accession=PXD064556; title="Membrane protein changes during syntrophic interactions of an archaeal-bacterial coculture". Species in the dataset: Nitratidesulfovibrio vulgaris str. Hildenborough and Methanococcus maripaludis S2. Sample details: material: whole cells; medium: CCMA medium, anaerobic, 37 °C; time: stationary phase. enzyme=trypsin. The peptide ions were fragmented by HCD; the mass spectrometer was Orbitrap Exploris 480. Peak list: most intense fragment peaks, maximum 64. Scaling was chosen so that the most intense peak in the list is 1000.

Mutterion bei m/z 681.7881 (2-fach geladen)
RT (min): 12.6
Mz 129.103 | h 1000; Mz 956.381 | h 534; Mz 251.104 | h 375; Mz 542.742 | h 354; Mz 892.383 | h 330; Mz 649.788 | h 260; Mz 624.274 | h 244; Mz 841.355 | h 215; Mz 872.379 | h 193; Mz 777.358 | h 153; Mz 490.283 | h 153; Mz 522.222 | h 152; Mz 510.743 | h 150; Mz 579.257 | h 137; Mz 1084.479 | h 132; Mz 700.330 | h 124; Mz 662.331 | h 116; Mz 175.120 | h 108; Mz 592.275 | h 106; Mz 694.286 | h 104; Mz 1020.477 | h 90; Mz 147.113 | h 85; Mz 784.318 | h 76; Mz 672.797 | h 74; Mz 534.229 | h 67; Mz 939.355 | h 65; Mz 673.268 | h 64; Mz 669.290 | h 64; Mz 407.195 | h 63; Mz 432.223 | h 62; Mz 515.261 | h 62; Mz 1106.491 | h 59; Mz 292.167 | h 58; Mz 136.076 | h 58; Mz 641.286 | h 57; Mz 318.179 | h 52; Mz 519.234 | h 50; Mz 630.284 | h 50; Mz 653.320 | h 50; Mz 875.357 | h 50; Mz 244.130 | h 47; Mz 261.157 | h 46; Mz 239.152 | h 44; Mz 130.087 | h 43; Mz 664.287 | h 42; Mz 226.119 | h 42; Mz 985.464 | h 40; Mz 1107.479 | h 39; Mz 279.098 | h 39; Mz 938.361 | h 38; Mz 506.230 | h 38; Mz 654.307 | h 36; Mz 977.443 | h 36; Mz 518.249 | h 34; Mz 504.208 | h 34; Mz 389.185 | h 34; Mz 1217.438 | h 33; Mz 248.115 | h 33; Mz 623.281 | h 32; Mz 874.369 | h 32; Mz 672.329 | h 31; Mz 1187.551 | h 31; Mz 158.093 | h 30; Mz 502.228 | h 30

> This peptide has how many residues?
It contains 11 residues.

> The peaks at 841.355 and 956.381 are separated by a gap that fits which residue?
For a gap of 115.026, the match is aspartate (D), with residue mass 115.027.

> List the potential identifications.
  DYKDFDM(ox)NGNK	high, 99%

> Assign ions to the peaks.
129.103 y1-H2O, 130.087 y1-NH3, 136.076 Y immonium, 147.113 y1, 244.130 y2-NH3, 251.104 a2, 261.157 y2, 279.098 b2, 292.167 int YK, 318.179 y3, 389.185 b3-H2O, 407.195 b3, 432.223 y4, 504.208 b4-H2O, 506.230 int KDFD, 510.743 y9-CH4SO++, 515.261 y5-CH4SO, 522.222 b4, 534.229 y9-NH3++, 542.742 y9++, 579.257 y5, 592.275 y10-CH4SO++, 624.274 y10++, 630.284 y6-CH4SO, 649.788 parent-CH4SO++, 669.290 b5, 673.268 parent-NH3++, 694.286 y6, 784.318 b6, 841.355 y7, 892.383 y8-CH4SO, 939.355 y8-NH3, 956.381 y8, 1020.477 y9-CH4SO, 1084.479 y9
Looks chimeric with: VREAEDGDIMAR [z=2] - 175.120 y1, 490.283 y4, 662.331 y6, 700.330 b6, 777.358 y7, 872.379 b8, 977.443 y9, 985.464 b9